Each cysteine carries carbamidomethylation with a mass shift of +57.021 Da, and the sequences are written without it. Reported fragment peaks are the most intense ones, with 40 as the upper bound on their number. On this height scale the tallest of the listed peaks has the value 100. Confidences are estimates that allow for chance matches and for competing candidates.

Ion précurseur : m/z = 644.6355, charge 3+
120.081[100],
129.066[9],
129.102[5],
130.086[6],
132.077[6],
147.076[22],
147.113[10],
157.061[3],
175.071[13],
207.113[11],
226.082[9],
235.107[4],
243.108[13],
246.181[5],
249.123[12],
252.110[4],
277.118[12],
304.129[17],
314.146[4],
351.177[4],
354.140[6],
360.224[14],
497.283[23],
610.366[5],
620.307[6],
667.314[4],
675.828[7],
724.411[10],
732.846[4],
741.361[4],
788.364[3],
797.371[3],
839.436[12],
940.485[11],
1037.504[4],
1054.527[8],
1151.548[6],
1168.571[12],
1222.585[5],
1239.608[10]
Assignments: 120.081 -> imm(F); 129.102 -> y1-H2O; 130.086 -> y1-NH3; 147.076 -> a2; 147.113 -> y1; 157.061 -> b2-H2O; 175.071 -> b2; 207.113 -> SF-CO internal; 235.107 -> SF internal; 243.108 -> NQ internal; 246.181 -> y2; 249.123 -> FE-CO internal; 252.110 -> HN internal; 277.118 -> FE internal; 304.129 -> b3-H2O; 314.146 -> NQA internal; 351.177 -> HNV internal; 360.224 -> y3; 497.283 -> y4; 610.366 -> y5; 620.307 -> y11^2; 675.828 -> y12-NH3^2; 724.411 -> y6; 732.846 -> y13-NH3^2; 741.361 -> y13^2; 797.371 -> y14-NH3^2; 839.436 -> y7; 940.485 -> y8; 1037.504 -> y9-NH3; 1054.527 -> y9; 1151.548 -> y10-NH3; 1168.571 -> y10; 1222.585 -> y11-NH3; 1239.608 -> y11
Peptide call: SSFENQANNTDNIHNVK
Chance of being right: 99%
Competing matches: n/a
Theoretical neutral mass: 1930.8769 Da
Mass error: +4.0 ppm
Share of listed intensity explained: 91%
Backbone bonds with an ion: 13 of 16
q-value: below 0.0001

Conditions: Protein cleavage by trypsin. Spectra were recorded on Orbitrap Exploris 480 using HCD fragmentation.